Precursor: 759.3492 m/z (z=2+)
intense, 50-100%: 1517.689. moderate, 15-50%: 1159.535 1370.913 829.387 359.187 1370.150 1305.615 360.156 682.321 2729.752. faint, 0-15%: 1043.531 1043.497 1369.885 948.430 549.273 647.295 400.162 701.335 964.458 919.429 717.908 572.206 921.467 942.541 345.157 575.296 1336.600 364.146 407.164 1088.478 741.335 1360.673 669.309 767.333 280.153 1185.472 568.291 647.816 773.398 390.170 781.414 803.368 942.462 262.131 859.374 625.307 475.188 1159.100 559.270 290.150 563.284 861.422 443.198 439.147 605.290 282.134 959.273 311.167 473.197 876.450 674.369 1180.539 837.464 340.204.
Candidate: [Delta:H(2)C(2)]-DAFDTLFDHAPDK - 0.85
Modifications: an acetaldehyde adduct on the N-terminus
Precursor error: +0.3 ppm
Intensity explained: 38%
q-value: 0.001
Observed mass: 1516.684 Da
Residues whose order the peaks leave open: D1-A2, D8-H9, P11-K13
Annotated peaks: 1517.69 -> precursor | 829.39 -> y7 | 359.19 -> y3 | 1305.62 -> y11 | 360.16 -> b3 | 682.32 -> y6 | 1043.53 -> y9 | 549.27 -> y5-18 | 400.16 -> internal-FDH | 1088.48 -> b9 | 942.46 -> y8 | 475.19 -> b4

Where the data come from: Organism of origin: Homo sapiens. The digesting enzyme was trypsin. What were the spectra measured on? timsTOF Pro. The software merged each recognised isotope cluster into one peak at charge 1.